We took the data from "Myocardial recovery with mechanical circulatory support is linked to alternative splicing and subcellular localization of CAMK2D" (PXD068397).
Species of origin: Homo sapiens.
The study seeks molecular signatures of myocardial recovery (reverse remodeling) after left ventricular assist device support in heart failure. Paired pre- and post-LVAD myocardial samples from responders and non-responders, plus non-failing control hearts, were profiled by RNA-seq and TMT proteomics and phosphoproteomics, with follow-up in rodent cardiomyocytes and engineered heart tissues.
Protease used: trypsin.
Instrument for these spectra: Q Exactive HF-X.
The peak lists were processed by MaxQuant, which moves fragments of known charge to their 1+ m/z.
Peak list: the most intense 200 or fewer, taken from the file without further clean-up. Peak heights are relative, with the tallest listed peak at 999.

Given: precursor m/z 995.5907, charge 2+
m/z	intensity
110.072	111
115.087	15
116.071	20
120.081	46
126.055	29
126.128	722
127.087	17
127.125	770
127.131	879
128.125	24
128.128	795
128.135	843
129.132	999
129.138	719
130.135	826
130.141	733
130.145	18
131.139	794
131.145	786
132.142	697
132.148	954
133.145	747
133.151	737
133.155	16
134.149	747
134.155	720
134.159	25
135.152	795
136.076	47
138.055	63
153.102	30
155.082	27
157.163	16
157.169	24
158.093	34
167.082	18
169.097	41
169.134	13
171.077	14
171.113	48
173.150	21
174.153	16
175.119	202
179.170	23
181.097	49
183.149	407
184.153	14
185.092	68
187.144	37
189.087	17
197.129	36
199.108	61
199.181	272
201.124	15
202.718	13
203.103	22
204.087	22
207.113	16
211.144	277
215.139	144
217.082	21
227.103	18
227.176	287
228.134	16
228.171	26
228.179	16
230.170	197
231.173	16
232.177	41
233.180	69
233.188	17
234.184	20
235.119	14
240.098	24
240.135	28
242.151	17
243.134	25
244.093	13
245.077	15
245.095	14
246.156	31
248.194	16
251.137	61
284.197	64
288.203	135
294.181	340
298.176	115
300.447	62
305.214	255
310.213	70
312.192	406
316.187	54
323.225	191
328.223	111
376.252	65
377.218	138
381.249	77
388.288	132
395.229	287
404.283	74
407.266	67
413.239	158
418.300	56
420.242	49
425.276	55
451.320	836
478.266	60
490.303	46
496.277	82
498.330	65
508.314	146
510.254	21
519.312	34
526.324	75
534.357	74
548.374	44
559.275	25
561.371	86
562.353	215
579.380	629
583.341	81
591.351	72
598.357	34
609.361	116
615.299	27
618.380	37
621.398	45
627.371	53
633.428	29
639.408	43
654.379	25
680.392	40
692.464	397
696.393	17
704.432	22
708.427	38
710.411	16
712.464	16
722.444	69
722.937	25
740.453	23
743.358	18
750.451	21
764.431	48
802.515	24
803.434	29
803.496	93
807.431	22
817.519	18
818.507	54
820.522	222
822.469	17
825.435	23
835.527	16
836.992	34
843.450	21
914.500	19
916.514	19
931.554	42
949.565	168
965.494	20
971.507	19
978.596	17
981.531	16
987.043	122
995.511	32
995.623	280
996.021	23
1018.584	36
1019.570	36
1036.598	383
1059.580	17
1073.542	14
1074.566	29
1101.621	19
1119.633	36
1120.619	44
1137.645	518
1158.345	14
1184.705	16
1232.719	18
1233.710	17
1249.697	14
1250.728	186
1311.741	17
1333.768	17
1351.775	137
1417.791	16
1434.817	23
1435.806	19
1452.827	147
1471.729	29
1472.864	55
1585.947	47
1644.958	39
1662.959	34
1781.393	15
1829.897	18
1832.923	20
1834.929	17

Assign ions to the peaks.
reporter	129.132
reporter	132.148
reporter	127.131
reporter	128.135
y1	451.320
reporter	130.135
reporter	135.152
reporter	128.128
reporter	131.139
reporter	131.145
reporter	127.125
reporter	133.145
reporter	134.149
reporter	133.151
reporter	130.141
reporter	126.128
reporter	134.155
reporter	129.138
reporter	132.142
y2	579.380
y7	1137.645
int PI-CO	183.149
int LTP	312.192
y3	692.464
y6	1036.598
int LTP-H2O	294.181
b2	227.176
int PI	211.144
a2	199.181
intact tag	305.214
y4	820.522
y2-NH3	562.353
y8	1250.728
y5	949.565
int TPIT	413.239
y10	1452.827
int LT	215.139
y9	1351.775
int ITT-H2O	298.176
b3	328.223
y4-NH3	803.496
y2-H2O	561.371
int PITTL	526.324
b3-H2O	310.213
b7-H2O	722.444
int TT-H2O	185.092
b4-H2O	407.266
int TP	199.108
b4	425.276
int ITT	316.187
int PITTLT	627.371
int TP-H2O	181.097
int TP-CO	171.113
b6-H2O	621.398
y7-NH3	1120.619
b6	639.408
y5-H2O	931.554
y12-H2O	1644.958
int LT-CO	187.144
y6-NH3	1019.570
y7-H2O	1119.633
int LT-H2O	197.129
y6-H2O	1018.584
y12	1662.959
reporter	134.159
reporter	128.125
y4-H2O	802.515
b7	740.453
y10-H2O	1434.817
int TT	203.103
int SE	217.082
reporter	130.145
y8-H2O	1232.719
y9-H2O	1333.768
int TS	189.087
int QI	242.151
reporter	133.155
b8-H2O	835.527
b2 M+1	228.179
a7	712.464
int TS-H2O	171.077
int PI-CO M+1	184.153

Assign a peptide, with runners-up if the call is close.
LLTPITTLTSEQIQK(+304.21) (0.99)

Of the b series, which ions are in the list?
b2, b3, b4, b6 and b7.